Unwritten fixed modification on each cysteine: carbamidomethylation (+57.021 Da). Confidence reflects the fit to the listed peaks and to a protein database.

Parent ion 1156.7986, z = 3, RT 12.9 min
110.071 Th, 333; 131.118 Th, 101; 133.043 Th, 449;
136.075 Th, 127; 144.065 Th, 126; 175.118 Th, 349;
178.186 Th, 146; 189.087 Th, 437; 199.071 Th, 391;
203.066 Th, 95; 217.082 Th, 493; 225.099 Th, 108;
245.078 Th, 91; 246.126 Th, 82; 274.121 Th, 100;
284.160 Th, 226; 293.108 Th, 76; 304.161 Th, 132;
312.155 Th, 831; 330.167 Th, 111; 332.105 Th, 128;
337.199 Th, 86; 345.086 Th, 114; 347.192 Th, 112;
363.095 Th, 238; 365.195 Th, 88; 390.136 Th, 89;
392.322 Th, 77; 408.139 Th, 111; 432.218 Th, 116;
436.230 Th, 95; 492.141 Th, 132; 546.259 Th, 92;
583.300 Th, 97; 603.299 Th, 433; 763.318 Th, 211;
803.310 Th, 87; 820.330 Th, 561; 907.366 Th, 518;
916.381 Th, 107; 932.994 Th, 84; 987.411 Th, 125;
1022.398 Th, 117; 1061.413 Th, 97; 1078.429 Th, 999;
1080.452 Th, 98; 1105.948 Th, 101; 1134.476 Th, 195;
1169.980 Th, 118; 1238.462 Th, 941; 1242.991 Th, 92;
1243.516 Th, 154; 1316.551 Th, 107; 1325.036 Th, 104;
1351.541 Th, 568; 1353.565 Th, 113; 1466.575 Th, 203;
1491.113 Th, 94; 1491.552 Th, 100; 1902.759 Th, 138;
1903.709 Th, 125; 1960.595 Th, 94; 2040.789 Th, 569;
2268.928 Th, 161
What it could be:
  DTLCSDEYFAGGLHSSFDDLCGNSGCGNQER 90%
Mods: only the fixed ones; Precursor error: +0.4 ppm; Share of listed intensity explained: 69%; Measured neutral mass: 3467.374 Da
Peak identities: 175.118 [y1 +R]; 304.161 [y2 +E]; 432.218 [y3 +Q]; 546.259 [y4 +N]; 763.318 [y6 +CG]; 820.330 [y7 +G]; 907.366 [y8 +S]; 1078.429 [y10 +GN]; 1238.462 [y11 +C]; 1351.541 [y12 +L]; 1466.575 [y13 +D]; 1902.759 [y17]; 217.082 [b2 +DT]; 330.167 [b3 +L]; 1325.036 [b24^2]; 803.310 [y7-NH3]; 1061.413 [y10-NH3]; 199.071 [b2-H2O]; 312.155 [b3-H2O]; 189.087 [a2]; 203.066 [int SD]; 225.099 [int HS]; 245.078 [int DE]; 246.126 [int LC-CO]; 274.121 [int LC]; 332.105 [int SDE]; 345.086 [int CSD-H2O]; 363.095 [int CSD]; 365.195 [int GGLH]; 408.139 [int DEY]; 492.141 [int CSDE]; 110.071 [imm H]; 133.043 [imm C(cam)]; 136.075 [imm Y]

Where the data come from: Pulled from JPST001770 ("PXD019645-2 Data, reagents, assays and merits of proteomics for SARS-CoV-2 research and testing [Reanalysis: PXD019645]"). The sample was digested using trypsin. For these measurements the instrument was Orbitrap Fusion Lumos.